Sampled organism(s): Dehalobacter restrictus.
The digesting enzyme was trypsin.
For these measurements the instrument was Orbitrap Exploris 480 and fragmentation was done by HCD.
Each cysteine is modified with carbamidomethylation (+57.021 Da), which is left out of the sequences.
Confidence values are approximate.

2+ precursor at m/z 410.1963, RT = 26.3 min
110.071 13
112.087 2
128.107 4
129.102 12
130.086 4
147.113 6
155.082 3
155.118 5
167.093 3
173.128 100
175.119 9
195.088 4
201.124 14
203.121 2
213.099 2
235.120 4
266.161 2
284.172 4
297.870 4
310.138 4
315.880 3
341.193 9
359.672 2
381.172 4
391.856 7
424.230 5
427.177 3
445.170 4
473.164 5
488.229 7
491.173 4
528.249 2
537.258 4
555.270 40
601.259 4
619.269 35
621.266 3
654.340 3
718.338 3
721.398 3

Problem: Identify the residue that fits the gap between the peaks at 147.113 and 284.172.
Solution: A difference of 137.059 is observed; it matches histidine (H), residue mass 137.059.

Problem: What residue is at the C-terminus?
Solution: Lysine, i.e. K.

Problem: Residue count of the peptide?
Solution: Residues: 7.

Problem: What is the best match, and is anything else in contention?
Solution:
* TVMM[Oxidation]GHK | 0.95

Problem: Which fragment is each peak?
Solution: a2 = 173.128, y5-CH4SO = 555.270, y5 = 619.269, b2 = 201.124, imm. H = 110.071, y1-H2O = 129.102, y3 = 341.193, y4 = 488.229, y1 = 147.113, internal-MM[Oxidation]GH = 473.164, y4-CH4SO = 424.230, y2 = 284.172, y1-NH3 = 130.086, y5^2 = 310.138, internal-GH = 195.088, y6 = 718.338, y6-CH4SO = 654.340, internal-GH-CO = 167.093, y2-H2O = 266.161, y6^2 = 359.672

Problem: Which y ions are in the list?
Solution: y1, y2, y3, y4, y5 and y6.